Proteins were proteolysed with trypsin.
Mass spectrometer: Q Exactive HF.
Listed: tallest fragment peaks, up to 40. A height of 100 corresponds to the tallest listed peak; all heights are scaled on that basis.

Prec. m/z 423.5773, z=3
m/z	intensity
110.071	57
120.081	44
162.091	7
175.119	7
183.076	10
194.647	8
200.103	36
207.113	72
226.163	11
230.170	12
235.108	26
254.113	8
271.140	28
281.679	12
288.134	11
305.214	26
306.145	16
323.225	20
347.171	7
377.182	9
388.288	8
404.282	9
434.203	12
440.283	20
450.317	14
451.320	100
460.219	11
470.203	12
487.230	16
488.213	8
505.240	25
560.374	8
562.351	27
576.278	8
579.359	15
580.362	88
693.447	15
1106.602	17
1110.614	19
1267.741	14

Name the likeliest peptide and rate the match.
* SFAQAAIEK[TMTpro] [99%]

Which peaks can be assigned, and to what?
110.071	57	?
120.081	44	Imm-F
162.091	7	?
175.119	7	?
183.076	10	?
194.647	8	?
200.103	36	int AQ
207.113	72	a2
226.163	11	y1^2
230.170	12	?
235.108	26	b2
254.113	8	?
271.140	28	int AQA
281.679	12	y2-18^2
288.134	11	b3-18
305.214	26	intact tag
306.145	16	b3
323.225	20	?
347.171	7	int FAQ
377.182	9	?
388.288	8	?
404.282	9	?
434.203	12	b4
440.283	20	?
450.317	14	?
451.320	100	y1
460.219	11	?
470.203	12	?
487.230	16	b5-18
488.213	8	b5-17
505.240	25	b5
560.374	8	?
562.351	27	y2-18
576.278	8	b6
579.359	15	?
580.362	88	y2
693.447	15	y3
1106.602	17	?
1110.614	19	?
1267.741	14	?

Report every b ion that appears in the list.
b2, b3, b4, b5 and b6.

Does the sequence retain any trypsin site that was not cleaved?
Count: 0.

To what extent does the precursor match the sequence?
The calculated m/z comes out at 423.5772, for an error of +0.3 ppm.